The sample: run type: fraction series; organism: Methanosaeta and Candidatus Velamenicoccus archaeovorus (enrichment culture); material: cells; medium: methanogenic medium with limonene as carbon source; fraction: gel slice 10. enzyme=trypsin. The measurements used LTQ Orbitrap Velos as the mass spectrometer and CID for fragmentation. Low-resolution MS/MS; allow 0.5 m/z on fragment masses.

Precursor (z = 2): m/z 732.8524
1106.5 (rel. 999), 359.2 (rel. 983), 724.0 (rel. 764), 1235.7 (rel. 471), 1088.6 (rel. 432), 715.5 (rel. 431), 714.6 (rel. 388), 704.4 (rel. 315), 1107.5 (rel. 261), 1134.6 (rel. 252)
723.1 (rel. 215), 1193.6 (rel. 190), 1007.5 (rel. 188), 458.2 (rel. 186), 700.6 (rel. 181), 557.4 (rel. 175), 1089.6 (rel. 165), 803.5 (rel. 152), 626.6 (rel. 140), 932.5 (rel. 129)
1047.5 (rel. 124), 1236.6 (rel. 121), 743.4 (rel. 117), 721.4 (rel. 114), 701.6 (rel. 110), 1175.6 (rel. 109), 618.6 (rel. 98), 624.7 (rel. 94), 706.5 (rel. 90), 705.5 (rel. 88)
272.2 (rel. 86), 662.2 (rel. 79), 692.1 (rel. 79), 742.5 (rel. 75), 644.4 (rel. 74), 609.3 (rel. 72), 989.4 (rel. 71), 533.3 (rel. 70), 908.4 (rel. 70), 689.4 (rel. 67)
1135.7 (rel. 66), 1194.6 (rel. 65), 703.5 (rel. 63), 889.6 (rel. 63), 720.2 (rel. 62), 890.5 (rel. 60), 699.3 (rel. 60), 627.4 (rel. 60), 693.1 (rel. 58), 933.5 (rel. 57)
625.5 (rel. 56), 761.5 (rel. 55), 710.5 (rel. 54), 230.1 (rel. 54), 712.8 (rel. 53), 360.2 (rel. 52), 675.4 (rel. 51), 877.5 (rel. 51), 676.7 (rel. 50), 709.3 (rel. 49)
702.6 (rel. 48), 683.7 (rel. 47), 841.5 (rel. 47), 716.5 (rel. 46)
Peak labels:
230.1: b2
272.2: y2
359.2: y3
360.2: y3 isotope
458.2: y4
533.3: b5
557.4: y5
618.6: y11^2+
644.4: b6-H2O
662.2: b6
704.4: y6
705.5: y6 isotope
724.0: precursor-H2O^2+
743.4: b7-H2O
803.5: y7
908.4: b8
932.5: y8
933.5: y8 isotope
989.4: b9-H2O
1007.5: b9
1047.5: y9
1088.6: b10-H2O
1106.5: b10
1107.5: b10 isotope
1134.6: y10
1135.7: y10 isotope
1175.6: b11-H2O
1193.6: b11
1194.6: b11 isotope
1235.7: y11
1236.6: y11 isotope
ID: TQTSN[Deamidated]EVM[Oxidation]VVSPR
Est. probability: 0.99
Bonds covered: 10 of 12
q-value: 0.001